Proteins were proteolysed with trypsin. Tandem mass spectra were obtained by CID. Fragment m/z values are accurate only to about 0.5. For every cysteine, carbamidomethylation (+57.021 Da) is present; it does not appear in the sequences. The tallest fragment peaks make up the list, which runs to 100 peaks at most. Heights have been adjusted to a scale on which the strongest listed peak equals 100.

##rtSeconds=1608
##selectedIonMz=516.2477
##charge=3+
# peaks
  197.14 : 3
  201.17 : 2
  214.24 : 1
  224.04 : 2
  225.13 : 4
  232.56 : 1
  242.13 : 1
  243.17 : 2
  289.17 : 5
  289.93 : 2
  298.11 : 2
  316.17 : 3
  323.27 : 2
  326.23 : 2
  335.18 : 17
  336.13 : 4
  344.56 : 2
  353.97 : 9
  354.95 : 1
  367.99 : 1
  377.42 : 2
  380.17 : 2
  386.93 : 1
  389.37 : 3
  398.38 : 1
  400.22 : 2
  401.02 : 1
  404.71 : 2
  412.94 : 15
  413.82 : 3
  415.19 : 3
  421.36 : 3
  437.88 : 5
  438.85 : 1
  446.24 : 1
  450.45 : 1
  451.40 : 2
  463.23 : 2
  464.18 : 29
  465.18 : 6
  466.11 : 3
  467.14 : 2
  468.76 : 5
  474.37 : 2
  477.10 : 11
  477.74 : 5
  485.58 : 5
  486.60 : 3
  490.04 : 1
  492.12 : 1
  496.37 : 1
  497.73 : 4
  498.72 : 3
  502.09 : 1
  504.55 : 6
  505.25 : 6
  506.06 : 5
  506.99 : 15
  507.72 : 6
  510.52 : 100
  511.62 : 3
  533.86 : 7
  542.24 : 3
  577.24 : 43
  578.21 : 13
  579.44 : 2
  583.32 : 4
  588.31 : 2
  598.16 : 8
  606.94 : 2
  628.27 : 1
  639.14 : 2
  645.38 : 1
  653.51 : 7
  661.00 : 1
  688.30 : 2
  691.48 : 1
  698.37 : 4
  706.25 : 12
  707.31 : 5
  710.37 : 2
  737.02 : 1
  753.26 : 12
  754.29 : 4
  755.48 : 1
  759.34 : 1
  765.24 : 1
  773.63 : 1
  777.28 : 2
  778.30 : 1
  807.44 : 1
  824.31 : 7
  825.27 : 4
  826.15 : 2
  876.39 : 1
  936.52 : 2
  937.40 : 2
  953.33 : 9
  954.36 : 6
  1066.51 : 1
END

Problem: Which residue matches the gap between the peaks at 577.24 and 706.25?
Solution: Observed 129.01, residue mass 129.04, matched to glutamate (E).

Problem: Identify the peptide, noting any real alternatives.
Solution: {"QLERENAELECR": "firm, 99%"}

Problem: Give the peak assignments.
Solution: b2-NH3 at 225.13, y2 at 335.18, y5++ or b3-NH3 at 353.97, y6++ at 389.37, b7++ at 421.36, y3 at 464.18, y3 isotope at 465.18, b8-H2O++ or b8-NH3++ at 477.10, b9++ at 542.24, y4 at 577.24, y4 isotope at 578.21, y10++ at 653.51, y5 at 706.25, y5 isotope at 707.31, b6-NH3 at 753.26, b6-NH3 isotope at 754.29, y6 at 777.28, y6 isotope at 778.30, b8-NH3 at 953.33, b8-NH3 isotope at 954.36

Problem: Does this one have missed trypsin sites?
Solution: Total missed: 1 (after R4).

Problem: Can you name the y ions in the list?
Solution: y2, y3, y4, y5, y6 and y10.

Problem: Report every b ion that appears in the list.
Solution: b7 and b9.

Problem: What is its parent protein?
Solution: Keratin, type I cuticular Ha1 (Krt31, Q61765), residues 76 to 87; the same sequence is also encoded elsewhere (other genes: 2).